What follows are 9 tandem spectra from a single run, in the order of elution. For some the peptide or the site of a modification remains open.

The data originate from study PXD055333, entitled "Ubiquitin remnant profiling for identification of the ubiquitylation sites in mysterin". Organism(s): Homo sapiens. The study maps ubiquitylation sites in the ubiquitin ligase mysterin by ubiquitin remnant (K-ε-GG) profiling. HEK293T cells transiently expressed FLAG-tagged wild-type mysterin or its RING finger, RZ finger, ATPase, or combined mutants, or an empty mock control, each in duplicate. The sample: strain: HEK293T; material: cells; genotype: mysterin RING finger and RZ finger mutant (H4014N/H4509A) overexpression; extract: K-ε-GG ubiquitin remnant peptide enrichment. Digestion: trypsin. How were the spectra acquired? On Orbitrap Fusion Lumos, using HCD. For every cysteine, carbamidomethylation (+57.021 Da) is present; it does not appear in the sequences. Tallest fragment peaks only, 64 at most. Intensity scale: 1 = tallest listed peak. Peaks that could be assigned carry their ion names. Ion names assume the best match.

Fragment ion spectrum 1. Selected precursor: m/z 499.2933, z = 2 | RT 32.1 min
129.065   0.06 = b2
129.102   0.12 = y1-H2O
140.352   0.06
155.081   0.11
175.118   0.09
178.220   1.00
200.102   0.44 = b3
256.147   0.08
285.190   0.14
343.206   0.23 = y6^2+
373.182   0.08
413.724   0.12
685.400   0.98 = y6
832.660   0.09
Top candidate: GAAIPAK(gg)GAK
Match probability: 0.75
Other possibilities: something unlisted (0.25)

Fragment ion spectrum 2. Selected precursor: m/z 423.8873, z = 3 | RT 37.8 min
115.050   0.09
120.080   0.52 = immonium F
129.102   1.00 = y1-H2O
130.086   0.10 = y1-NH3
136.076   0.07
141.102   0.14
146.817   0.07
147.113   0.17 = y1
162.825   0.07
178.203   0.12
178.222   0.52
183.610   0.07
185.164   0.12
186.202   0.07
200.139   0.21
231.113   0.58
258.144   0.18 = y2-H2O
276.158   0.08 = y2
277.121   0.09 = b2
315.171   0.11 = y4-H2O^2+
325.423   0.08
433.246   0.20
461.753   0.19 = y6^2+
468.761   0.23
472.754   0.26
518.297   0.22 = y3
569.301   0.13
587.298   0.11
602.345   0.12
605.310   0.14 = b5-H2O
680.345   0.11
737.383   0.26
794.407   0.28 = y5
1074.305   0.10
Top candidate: EFAKFEK(gg)EK
Match probability: 0.98
Formula: C58H88N14O18
Explained intensity: 45%
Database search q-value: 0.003
Protein: Integrin beta-1 (ITGB1, P05556)

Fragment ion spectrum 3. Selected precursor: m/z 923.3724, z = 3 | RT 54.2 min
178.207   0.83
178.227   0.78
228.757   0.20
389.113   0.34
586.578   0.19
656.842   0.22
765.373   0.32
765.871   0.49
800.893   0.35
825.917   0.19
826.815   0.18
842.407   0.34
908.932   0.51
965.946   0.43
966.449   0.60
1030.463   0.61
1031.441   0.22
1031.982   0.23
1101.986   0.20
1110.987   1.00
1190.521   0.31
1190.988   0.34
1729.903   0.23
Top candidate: none found

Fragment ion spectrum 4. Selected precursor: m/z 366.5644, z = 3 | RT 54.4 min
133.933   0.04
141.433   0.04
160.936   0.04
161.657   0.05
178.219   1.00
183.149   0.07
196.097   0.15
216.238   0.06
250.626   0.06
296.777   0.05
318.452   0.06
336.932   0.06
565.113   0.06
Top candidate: no peptide assigned

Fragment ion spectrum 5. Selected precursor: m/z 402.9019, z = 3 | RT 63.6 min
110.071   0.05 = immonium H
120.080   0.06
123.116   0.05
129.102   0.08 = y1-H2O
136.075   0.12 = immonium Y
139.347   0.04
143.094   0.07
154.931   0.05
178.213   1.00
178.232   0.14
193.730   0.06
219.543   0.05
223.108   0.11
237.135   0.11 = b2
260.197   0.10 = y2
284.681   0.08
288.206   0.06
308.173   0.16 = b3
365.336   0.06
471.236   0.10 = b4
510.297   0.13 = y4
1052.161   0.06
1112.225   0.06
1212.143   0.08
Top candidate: VHAYIISYLK
Match probability: 0.90
Formula: C59H91N13O14
Explained intensity: 30%
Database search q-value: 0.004

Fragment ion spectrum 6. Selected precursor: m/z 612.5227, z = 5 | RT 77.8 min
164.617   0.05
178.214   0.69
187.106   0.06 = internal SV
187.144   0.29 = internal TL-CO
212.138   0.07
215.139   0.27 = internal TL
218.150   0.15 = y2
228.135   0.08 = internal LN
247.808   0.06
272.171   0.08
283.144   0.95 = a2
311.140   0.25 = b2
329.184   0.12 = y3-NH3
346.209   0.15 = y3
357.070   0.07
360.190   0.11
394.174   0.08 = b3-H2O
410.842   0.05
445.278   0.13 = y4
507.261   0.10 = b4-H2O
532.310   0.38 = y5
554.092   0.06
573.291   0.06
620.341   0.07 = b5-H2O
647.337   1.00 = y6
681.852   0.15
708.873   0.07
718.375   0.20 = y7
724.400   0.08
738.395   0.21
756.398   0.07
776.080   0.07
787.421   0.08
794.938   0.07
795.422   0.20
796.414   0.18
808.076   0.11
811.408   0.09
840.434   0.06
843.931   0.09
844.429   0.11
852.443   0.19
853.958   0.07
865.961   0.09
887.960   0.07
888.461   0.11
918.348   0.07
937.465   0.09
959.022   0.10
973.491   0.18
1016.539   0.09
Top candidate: FYTLIPHDFGMK(gg)KPPLLNNADSVQAK
Match probability: 0.45
Other possibilities: FYTLIPHDFGMKK(gg)PPLLNNADSVQAK (0.45)
The site of the modification is ambiguous.
Protein: Poly [ADP-ribose] polymerase 1 (PARP1, P09874)

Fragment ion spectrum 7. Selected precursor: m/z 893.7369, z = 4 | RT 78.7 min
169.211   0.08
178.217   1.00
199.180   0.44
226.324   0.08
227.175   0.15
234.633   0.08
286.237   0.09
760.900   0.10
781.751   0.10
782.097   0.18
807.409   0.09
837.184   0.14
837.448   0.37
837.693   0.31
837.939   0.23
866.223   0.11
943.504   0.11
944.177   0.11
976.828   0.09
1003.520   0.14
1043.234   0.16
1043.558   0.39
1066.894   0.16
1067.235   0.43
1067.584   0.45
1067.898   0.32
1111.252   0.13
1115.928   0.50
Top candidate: unknown

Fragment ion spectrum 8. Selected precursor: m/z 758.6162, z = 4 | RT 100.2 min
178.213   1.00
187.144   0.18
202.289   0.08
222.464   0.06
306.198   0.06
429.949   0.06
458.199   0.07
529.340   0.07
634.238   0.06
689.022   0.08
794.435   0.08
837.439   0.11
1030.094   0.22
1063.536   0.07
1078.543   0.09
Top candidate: no reliable match

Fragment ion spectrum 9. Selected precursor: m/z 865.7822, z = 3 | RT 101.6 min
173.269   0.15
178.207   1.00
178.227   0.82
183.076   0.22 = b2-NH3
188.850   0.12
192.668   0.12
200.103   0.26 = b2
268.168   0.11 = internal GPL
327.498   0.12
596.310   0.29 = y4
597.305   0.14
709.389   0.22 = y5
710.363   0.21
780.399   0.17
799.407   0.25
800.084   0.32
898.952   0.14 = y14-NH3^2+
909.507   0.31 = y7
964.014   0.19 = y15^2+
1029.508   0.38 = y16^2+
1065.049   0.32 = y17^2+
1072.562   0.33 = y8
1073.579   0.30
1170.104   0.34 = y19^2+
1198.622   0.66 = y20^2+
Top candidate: AQGPLAMLQHFDTIYSILHHFR
Match probability: 0.90
Formula: C120H179N33O30S
Explained intensity: 50%
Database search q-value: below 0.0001
Protein: Condensin complex subunit 1 (NCAPD2, Q15021)